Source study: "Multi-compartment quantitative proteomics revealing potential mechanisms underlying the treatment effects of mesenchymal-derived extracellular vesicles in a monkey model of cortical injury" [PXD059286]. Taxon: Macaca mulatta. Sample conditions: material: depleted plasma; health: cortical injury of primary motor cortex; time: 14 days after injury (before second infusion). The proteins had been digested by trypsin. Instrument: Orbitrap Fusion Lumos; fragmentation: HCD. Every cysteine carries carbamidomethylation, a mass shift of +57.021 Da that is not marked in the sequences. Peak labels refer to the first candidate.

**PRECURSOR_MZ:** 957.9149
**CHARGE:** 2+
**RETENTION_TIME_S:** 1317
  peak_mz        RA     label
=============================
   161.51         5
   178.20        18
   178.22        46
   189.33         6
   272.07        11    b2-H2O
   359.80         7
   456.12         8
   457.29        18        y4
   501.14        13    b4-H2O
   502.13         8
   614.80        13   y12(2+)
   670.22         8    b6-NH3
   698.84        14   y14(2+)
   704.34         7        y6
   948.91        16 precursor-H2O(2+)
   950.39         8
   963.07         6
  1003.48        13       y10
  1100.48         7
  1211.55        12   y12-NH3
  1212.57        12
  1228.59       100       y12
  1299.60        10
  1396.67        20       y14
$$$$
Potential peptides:
1. ECDNPAPQNGGASCPGRK [0.90]
Modified residues: only the fixed ones; Formula: C74H119N27O29S2; Monoisotopic mass: 1913.8108 Da; Matched intensity: 64%; Backbone bonds with an ion: 5 of 17